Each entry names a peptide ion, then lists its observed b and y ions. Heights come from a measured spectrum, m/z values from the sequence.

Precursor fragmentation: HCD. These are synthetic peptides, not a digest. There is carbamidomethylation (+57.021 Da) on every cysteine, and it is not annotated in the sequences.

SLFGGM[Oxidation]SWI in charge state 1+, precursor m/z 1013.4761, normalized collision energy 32
201.123,86(b2)  318.181,100(y2)  348.192,37(b3)  405.213,74(y3)  462.235,70(b5)  609.270,47(y5)  696.302,76(b7)  813.360,60(y7)

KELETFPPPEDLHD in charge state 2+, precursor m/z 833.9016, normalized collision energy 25
258.145,4(b2)  271.104,19(y2)  371.229,6(b3)  384.188,14(y3)  499.215,3(y4)  500.271,7(b4)  601.319,9(b5)  642.311,1(b11^2+)
725.310,7(y6)  748.388,57(b6)  767.383,25(b13^2+)  822.363,21(y7)  845.440,8(b7)  919.416,100(y8)  942.493,2(b8)  1066.484,12(y9)
1167.532,7(y10)  1283.615,6(b11)  1296.574,3(y11)  1396.699,6(b12)  1409.658,3(y12)  1538.701,1(y13)

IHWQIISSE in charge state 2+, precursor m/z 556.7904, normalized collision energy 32
148.060,81(y1)  235.092,81(y2)  251.150,37(b2)  283.148,2(b4^2+)  322.124,26(y3)  339.690,2(b5^2+)  435.209,4(y4)  437.230,32(b3)
439.748,2(b7^2+)  565.288,84(b4)  678.372,100(b5)  791.456,27(b6)  878.488,6(b7)  965.520,2(b8)

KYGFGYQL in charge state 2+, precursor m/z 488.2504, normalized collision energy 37
132.102,100(y1)  260.160,7(y2)  277.142,1(b5^2+)  292.166,13(b2)  349.187,16(b3)  358.674,1(b6^2+)  496.255,15(b4)  553.277,71(b5)
716.340,32(b6)  844.399,3(b7)

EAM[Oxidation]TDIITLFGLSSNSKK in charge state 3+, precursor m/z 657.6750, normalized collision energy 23
147.113,5(y1)  201.087,5(b2)  325.677,1(y6^2+)  348.122,3(b3)  382.219,1(y7^2+)  410.730,3(y8^2+)  484.264,5(y9^2+)  540.806,4(y10^2+)
563.315,2(y5)  591.330,41(y11^2+)  647.872,40(y12^2+)  650.347,8(y6)  704.414,35(y13^2+)  761.927,52(y14^2+)  763.431,6(y7)  812.451,100(y15^2+)
820.452,12(y8)  885.969,24(y16^2+)  921.487,1(y17^2+)  967.521,7(y9)  1080.605,1(y10)  1181.652,1(y11)

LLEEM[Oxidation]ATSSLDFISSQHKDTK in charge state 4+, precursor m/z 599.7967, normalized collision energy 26
147.113,9(y1)  227.175,34(b2)  248.160,33(y2)  356.218,4(b3)  363.187,4(y3)  465.736,14(y8^2+)  485.261,7(b4)  491.282,3(y4)
502.591,3(y13^3+)  522.278,15(y9^2+)  595.812,45(y10^2+)  628.341,3(y5)  632.296,17(b5)  653.325,94(y11^2+)  703.333,20(b6)  709.867,33(y12^2+)
753.383,51(y13^2+)  796.899,100(y14^2+)  804.381,5(b7)  843.432,9(y7)  847.423,34(y15^2+)  882.942,13(y16^2+)  930.464,15(y8)  956.459,5(y17^2+)
978.445,5(b9)  1043.548,6(y9)  1206.556,4(b11)